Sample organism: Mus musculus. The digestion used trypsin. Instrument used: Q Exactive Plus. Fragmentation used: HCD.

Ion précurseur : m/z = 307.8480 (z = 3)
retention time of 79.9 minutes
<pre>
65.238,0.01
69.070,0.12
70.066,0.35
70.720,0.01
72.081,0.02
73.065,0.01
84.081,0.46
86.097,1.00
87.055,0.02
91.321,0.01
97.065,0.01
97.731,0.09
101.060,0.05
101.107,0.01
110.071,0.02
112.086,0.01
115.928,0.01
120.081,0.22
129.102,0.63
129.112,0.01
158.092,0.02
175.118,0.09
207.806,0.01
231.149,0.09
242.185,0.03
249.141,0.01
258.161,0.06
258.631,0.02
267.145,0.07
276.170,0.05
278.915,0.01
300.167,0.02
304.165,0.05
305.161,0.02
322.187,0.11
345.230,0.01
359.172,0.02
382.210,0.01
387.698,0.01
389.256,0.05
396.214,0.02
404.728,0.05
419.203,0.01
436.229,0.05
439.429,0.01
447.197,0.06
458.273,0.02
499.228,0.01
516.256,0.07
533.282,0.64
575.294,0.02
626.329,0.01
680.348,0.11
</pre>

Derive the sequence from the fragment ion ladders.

With a charge of 3+, the precursor at m/z 307.8480 amounts to 920.522 Da as a neutral molecule.

Reading the y ions from the C-terminus, with water plus a proton (19.018) as the start:
y1 175.118: +156.100 = R
y2 322.187: +147.069 = F
y3 436.229: +114.042 = N
y4 533.282: +97.053 = P
y5 680.348: +147.066 = F
What is left from the last y ion to MH+: 241.18 = a gap consistent with K + L/I

Beginning at a proton (1.007), read the b ions from the N-terminus:
b2 242.185: +241.178 = a gap consistent with K + L/I
b3 389.256: +147.071 = F

Sequence with mass gaps: [241.178 Da]FPNFR.

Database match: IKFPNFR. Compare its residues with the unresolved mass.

241.178 Da is IK, whose residues add up to 241.179.
Total: 920.523 Da calculated, 920.522 Da from the precursor.

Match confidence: 99%
Assignments:
175.118: y1+ +R
322.187: y2+ +F
436.229: y3+ +N
533.282: y4+ +P
267.145: y4++
680.348: y5+ +F
404.728: y6++ +K
242.185: b2+ +IK
389.256: b3+ +F
158.092: y1-NH3+
305.161: y2-NH3+
419.203: y3-NH3+
516.256: y4-NH3+
258.631: y4-NH3++
396.214: y6-NH3++
276.170: internal KF
359.172: internal FPN
70.066: immonium P
84.081: immonium K-NH3
86.097: immonium L/I
87.055: immonium N
101.107: immonium K
112.086: immonium R-NH3
120.081: immonium F
129.112: immonium R